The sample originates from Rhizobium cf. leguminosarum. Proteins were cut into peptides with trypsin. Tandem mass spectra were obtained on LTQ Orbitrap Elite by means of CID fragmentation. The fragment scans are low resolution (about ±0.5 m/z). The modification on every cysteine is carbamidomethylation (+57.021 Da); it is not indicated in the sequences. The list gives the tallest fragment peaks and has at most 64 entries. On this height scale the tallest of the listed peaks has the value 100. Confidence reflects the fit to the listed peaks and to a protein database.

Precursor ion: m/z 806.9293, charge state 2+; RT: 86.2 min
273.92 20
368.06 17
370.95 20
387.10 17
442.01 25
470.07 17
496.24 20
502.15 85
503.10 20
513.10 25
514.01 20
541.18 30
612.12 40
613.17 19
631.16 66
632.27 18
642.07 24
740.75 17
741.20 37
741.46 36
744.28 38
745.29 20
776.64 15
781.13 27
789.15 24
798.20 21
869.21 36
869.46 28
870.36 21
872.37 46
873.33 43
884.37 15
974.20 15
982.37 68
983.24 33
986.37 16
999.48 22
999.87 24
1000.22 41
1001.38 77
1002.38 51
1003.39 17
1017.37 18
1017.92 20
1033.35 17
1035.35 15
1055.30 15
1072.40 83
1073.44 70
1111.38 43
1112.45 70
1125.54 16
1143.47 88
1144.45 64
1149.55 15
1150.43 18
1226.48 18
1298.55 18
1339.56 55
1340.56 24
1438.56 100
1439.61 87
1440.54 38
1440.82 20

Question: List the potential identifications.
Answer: VAAEVAAEQIEDLVR
ID confidence: 0.99
Other possibilities: none

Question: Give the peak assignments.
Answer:
273.92: y2
370.95: b4
387.10: y3
470.07: b5
502.15: y4
503.10: y4 iso1
513.10: a6
541.18: b6
612.12: b7
631.16: y5
632.27: y5 iso1
741.20: b8
744.28: y6
745.29: y6 iso1
869.21: b9
872.37: y7
982.37: b10
983.24: b10 iso1
1001.38: y8
1002.38: y8 iso1
1072.40: y9
1073.44: y9 iso1
1111.38: b11
1125.54: y10-18
1143.47: y10
1144.45: y10 iso1
1226.48: b12
1339.56: b13
1340.56: b13 iso1
1438.56: b14
1439.61: b14 iso1